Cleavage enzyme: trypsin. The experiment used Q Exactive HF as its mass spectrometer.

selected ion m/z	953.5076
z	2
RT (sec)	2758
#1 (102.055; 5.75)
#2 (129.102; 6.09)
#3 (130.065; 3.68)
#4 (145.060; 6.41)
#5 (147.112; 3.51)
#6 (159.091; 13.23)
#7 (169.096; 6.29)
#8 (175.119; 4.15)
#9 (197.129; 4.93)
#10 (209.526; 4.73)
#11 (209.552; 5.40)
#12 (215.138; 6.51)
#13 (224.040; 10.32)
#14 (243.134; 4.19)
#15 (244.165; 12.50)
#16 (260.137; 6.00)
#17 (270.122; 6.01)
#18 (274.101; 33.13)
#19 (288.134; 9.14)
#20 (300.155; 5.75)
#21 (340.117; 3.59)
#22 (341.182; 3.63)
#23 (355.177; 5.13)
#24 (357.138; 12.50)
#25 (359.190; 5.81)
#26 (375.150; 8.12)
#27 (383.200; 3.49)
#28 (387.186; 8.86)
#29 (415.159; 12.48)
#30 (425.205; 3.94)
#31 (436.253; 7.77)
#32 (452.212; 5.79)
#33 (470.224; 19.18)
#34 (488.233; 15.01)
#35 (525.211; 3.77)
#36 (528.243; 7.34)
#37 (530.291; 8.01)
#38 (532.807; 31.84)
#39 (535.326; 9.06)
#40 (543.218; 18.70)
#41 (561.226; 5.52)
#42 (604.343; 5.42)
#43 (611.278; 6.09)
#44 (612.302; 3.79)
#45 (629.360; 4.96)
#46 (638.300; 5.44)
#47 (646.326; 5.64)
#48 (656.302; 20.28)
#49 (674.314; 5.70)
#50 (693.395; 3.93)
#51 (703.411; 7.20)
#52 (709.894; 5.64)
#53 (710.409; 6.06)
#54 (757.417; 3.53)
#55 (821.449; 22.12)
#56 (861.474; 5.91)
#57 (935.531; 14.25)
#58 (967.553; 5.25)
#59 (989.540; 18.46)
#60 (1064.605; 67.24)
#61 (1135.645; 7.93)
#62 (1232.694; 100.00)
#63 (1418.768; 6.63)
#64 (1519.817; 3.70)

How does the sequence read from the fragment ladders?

The precursor at m/z 953.5076, charge 2+, has a neutral mass of 1905.001 Da.

y ladder as read from the C-terminus, with water plus a proton (19.018) as the base:
y1 147.112: +128.094 = K
y2 244.165: +97.053 = P
y ion 530.291: +286.126 = a stretch of undetermined residues
y ion 629.360: +99.069 = V
y ion 757.417: +128.057 = Q
y ion 967.553: +210.136 = a gap that could be L/I + P
y ion 1064.605: +97.052 = P
y ion 1135.645: +71.040 = A
y ion 1232.694: +97.049 = P
y ion 1418.768: +186.074 = W
y ion 1519.817: +101.049 = T
Intact peptide (MH+) less the final y ion: 386.19 = a stretch of undetermined residues

b ladder, starting at 1.007 for a proton, read from the N-terminus:
b2 145.060: +144.053 = a gap that could be G + S
b3 274.101: +129.041 = E
b4 387.186: +113.085 = L/I
b5 488.233: +101.047 = T
b6 674.314: +186.081 = W

The steps fix [144.053 Da]ELTWPAP[210.136 Da]QV[286.126 Da]PK, where a mass stands for residues that they leave open. Leu and Ile weigh the same, so both are written L.

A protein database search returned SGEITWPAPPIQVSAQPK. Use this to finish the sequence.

SG accounts for the 144.053 gap (calc. 144.053).
PI accounts for the 210.136 gap (calc. 210.137).
SAQ accounts for the 286.126 gap (calc. 286.128).
The whole peptide comes to 1905.000 Da, against 1905.001 measured.

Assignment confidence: very strong, 99%
Fragment assignments: imm. E 102.055, y1-18 129.102, b2 145.060, y1 147.112, imm. W 159.091, internal-PA 169.096, internal-IT-18 197.129, internal-IT 215.138, internal-EI 243.134, y2 244.165, internal-TW-28 260.137, internal-TW-18 270.122, b3 274.101, internal-TW 288.134, internal-GEI 300.155, internal-WPA 355.177, a4 359.190, b4 387.186, internal-PPIQ 436.253, b5-18 470.224, b5 488.233, y5 530.291, y10^2+ 532.807, internal-PPIQV 535.326, internal-PAPPIQ 604.343, y6 629.360, b6-18 656.302, b6 674.314, y13^2+ 709.894, y7 757.417, y9 967.553, y10 1064.605, y11 1135.645, y12 1232.694, y13 1418.768, y14 1519.817